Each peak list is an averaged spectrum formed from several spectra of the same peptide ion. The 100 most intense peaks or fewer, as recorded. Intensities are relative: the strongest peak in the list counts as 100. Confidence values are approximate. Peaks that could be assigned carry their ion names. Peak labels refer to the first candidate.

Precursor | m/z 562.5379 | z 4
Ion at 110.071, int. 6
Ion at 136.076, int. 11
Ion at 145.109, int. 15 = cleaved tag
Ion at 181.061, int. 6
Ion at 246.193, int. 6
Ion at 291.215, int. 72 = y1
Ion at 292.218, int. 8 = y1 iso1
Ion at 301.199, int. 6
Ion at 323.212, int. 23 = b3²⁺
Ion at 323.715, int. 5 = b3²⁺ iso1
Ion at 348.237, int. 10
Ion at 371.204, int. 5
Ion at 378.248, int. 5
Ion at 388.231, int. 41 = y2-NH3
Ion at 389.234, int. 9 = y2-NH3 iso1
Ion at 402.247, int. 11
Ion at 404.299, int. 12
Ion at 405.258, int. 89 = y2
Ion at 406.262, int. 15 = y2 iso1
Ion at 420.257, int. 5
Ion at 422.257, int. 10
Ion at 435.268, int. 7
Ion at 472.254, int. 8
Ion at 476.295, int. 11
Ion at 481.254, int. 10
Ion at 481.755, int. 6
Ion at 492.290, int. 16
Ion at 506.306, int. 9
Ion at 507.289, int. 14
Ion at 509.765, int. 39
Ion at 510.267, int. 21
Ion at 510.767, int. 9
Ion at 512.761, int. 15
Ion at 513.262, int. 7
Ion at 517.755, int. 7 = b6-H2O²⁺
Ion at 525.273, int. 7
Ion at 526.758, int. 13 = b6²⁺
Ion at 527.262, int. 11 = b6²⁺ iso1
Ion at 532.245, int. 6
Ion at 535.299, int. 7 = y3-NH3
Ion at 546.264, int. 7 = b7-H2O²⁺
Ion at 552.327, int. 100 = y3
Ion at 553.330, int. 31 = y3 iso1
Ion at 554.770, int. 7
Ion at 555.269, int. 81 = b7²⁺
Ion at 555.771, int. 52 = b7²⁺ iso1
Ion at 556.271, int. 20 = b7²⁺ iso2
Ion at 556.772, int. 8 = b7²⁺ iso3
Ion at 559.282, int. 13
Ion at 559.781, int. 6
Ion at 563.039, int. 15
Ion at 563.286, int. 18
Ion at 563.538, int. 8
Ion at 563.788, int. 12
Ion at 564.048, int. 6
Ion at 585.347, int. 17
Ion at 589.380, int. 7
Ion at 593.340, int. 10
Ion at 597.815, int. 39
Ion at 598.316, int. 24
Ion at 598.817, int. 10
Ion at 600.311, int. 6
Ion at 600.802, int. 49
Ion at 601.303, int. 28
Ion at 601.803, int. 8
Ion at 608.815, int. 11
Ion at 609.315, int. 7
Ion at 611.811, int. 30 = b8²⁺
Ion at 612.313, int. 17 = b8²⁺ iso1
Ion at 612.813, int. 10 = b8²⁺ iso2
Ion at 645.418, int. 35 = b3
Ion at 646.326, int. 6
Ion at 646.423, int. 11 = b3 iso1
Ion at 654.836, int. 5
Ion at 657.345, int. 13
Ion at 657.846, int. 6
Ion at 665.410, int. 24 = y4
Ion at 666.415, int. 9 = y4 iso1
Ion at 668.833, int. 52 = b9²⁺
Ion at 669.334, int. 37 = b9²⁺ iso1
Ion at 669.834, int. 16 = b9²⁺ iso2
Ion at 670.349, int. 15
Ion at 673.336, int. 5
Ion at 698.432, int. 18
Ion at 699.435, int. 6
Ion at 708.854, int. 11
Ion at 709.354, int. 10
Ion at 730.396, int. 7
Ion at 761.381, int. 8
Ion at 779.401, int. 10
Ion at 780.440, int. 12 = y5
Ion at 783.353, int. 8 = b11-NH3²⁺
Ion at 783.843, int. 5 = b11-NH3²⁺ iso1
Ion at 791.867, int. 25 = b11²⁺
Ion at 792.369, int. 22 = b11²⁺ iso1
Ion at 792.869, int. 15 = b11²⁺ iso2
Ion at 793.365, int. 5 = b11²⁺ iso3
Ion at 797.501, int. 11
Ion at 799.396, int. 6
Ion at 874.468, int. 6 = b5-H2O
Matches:
  (itraq4)-K(itraq4)LDC(cam)SC(cam)GINMDLFNK(itraq4) [high, 99%]
Theoretical neutral mass: 2246.1223 Da

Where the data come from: Taxonomy: Plasmodium falciparum. MS2 fragmentation method: HCD.